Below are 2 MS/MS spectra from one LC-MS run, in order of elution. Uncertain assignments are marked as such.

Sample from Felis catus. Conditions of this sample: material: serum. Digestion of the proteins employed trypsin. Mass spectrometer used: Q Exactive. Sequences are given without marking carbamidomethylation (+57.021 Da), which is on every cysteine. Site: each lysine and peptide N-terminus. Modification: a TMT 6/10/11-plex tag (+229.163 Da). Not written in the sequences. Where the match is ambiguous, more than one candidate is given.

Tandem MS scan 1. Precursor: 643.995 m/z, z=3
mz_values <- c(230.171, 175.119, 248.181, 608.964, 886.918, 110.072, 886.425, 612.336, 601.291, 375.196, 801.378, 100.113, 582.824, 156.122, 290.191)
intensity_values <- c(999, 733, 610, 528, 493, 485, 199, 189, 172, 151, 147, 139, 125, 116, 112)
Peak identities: none made
Call: unidentified

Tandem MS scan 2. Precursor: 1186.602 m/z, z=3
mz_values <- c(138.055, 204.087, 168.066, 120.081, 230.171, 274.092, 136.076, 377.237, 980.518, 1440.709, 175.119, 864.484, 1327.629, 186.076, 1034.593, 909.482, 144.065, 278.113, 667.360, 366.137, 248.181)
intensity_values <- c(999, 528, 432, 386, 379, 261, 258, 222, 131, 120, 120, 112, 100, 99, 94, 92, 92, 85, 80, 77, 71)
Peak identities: 175.119: y1 +R, 667.360: y6, 909.482: y8 +LE, 980.518: y9 +A, 1327.629: y12 +ESM, 1440.709: y13 +L, 377.237: b1 +F, 864.484: b5, 1034.593: b7 +LG, 120.081: imm. F, 136.076: imm. Y, 230.171: intact tag
Call: FPLYNLGFGNNLNYNFLESMALENHGLAR
How sure: 90%
Molecular formula: C160[13C]4H242N41[15N]O45S
Protein: Inter-alpha-trypsin inhibitor heavy chain H3 (ITIH3, A0ABI8ADJ3)